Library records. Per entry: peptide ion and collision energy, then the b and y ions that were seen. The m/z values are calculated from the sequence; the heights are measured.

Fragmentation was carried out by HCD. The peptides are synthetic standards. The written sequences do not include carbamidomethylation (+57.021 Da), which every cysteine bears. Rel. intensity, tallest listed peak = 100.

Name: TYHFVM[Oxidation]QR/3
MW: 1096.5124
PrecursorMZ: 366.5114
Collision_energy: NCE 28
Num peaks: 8
175.119 100 y1
303.178 76 y2
402.177 45 b3
417.208 67 y6++
450.213 68 y3
498.740 74 y7++
549.281 38 y4
696.350 93 y5

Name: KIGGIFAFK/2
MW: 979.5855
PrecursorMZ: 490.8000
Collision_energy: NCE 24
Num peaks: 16
147.113 13 y1
242.186 11 b2
294.181 7 y2
299.208 1 b3
344.213 1 b7++
365.218 4 y3
426.753 2 y8++
469.313 2 b5
512.287 5 y4
616.382 2 b6
625.371 1 y5
682.392 3 y6
687.419 11 b7
739.414 100 y7
834.487 16 b8
852.498 68 y8

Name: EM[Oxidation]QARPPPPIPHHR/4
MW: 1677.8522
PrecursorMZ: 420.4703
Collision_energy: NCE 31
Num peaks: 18
175.119 22 y1
225.122 8 y3++
273.648 32 y4++
312.178 14 y2
365.171 11 b6++
378.717 2 y6++
401.900 1 y10+++
413.697 11 b7++
427.243 24 y7++
449.237 15 y3
462.224 6 b8++
468.265 2 y12+++
475.770 7 y8++
546.290 100 y4
632.282 2 b5
659.374 5 y5
756.426 16 y6
853.479 6 y7

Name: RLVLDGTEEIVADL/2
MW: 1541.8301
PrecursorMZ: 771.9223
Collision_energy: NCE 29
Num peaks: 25
132.102 14 y1
247.129 33 y2
270.192 1 b2
318.166 12 y3
369.261 6 b3
378.224 2 b7++
417.234 9 y4
442.745 6 b8++
482.345 6 b4
507.267 54 b9++
530.318 1 y5
563.809 28 b10++
597.372 14 b5
613.343 11 b11++
648.862 1 b12++
654.393 3 b6
659.361 1 y6
706.375 1 b13++
755.441 9 b7
884.484 18 b8
1013.526 100 b9
1126.610 76 b10
1225.679 35 b11
1296.716 15 b12
1411.743 7 b13

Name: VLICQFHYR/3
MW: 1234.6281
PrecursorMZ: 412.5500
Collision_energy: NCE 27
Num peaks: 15
175.119 10 y1
213.160 24 b2
238.124 1 y3++
311.658 1 y4++
326.244 1 b3
338.182 20 y2
375.688 3 y5++
455.703 100 y6++
475.241 24 y3
512.245 81 y7++
568.787 25 y8++
622.310 28 y4
750.368 37 y5
910.399 38 y6
1023.483 1 y7